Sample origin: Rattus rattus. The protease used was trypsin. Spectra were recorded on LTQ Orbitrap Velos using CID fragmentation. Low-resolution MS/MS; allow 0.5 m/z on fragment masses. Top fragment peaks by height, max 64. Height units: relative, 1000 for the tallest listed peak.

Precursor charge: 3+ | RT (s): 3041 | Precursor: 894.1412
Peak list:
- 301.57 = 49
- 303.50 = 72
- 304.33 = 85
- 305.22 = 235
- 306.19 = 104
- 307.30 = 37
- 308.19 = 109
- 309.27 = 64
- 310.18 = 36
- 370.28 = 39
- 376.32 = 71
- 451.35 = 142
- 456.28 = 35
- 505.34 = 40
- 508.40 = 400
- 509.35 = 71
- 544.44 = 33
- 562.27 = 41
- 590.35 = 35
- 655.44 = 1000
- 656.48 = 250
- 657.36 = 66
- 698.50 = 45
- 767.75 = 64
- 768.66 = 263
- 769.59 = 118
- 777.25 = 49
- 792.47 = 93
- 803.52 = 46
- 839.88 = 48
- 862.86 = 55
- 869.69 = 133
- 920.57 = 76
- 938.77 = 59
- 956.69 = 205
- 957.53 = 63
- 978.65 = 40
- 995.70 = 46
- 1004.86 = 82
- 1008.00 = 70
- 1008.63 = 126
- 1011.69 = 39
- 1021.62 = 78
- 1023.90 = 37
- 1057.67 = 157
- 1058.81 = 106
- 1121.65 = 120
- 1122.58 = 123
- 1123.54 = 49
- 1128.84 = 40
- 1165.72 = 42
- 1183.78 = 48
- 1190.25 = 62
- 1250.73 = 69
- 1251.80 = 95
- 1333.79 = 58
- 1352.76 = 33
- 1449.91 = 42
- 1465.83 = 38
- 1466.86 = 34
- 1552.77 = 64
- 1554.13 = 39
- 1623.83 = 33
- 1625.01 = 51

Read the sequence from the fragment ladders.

The precursor appears at m/z 894.1412 with charge 3+; its neutral mass is 2679.402 Da.

y series, read from the C-terminus, starting from water plus a proton (19.018):
y1 451.35: +432.33 = K(+304.21)
y2 508.40: +57.05 = G
y3 655.44: +147.04 = F
y4 768.66: +113.22 = L/I
y5 869.69: +101.03 = T
y6 956.69: +87.00 = S
y7 1057.67: +100.98 = T
y8 1128.84: +71.17 = A
Remainder from the last y ion to MH+: 1551.57 = unidentified residues

From the N-terminus, the b series, with one proton (1.007) as its origin:
b1 376.32: +375.31 = A with the terminal +304.21
b3 590.35: +214.03 = a gap that fits D + V, or L/I + T (order open)
b5 792.47: +202.12 = a gap that fits A + M, or D + S, or T + T (order open)
b7 1008.63: +216.16 = a gap that fits D + T, or E + S (order open)
b8 1121.65: +113.02 = L/I
b9 1250.73: +129.08 = E
b11 1465.83: +215.10 = a gap that fits N + T, or Q + S (order open)
b12 1552.77: +86.94 = S
b13 1623.83: +71.06 = A

Putting the steps together: [iTRAQ8plex]-A{214.03}{202.12}{216.16}LE{215.10}SATSTLFGK[iTRAQ8plex]. This is not a full sequence. L stands for leucine or isoleucine, which have the same mass.

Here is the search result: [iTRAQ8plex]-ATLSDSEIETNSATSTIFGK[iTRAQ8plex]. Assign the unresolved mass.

214.03 = TL (calculated 214.132)
202.12 = SD (calculated 202.059)
216.16 = SE (calculated 216.075)
215.10 = TN (calculated 215.091)
Calculated mass 2679.406 Da; observed 2679.402 Da.

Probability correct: 0.99
Fragment assignments: y1 +K[iTRAQ8plex] (451.35) | y2 +G (508.40) | y3 +F (655.44) | y4 +I (768.66) | y5 +T (869.69) | y6 +S (956.69) | y7 +T (1057.67) | y8 +A (1128.84) | b1 +[iTRAQ8plex]-A (376.32) | b3 +TL (590.35) | b5 +SD (792.47) | b7 +SE (1008.63) | b8 +I (1121.65) | b9 +E (1250.73) | b11 +TN (1465.83) | b12 +S (1552.77) | b13 +A (1623.83) | b10-H2O (1333.79) | b13-H2O++ (803.52) | y2 M+1 (509.35) | y3 M+1 (656.48) | y4 M+1 (769.59) | y6 M+1 (957.53) | y7 M+1 (1058.81) | b11 M+1 (1466.86)